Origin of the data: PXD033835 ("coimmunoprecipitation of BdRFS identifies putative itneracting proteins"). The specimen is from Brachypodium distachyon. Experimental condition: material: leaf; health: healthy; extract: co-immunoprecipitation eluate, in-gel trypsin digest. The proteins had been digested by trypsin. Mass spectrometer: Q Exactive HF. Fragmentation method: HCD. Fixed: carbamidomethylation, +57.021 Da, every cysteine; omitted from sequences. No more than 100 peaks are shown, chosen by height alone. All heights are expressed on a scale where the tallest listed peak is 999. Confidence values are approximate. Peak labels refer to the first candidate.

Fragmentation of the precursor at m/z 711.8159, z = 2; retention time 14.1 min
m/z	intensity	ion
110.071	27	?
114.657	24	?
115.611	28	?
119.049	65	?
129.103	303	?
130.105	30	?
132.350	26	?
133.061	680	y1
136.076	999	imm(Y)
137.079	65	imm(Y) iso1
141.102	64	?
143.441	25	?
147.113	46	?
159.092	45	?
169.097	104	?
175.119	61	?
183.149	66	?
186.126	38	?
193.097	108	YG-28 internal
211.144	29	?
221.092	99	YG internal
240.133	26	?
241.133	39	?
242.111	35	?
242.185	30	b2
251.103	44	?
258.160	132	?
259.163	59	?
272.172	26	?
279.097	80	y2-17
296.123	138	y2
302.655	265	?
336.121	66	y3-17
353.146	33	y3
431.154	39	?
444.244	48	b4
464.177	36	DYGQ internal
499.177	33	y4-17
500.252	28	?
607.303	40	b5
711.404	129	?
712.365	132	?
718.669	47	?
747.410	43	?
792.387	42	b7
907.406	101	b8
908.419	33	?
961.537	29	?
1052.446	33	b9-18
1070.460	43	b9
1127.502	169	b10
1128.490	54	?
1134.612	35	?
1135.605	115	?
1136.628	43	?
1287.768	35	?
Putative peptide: KLSDYGQDYGYN
Reliability: 99%
Mods: none; Molecular formula: C63H87N15O23; Theoretical neutral mass: 1421.6099 Da; Intensity explained: 55%; From protein: RRM domain-containing protein (LOC100845610, I1I319); Residues: 400-411; Organism: Brachypodium distachyon; Observed mass: 1421.617 Da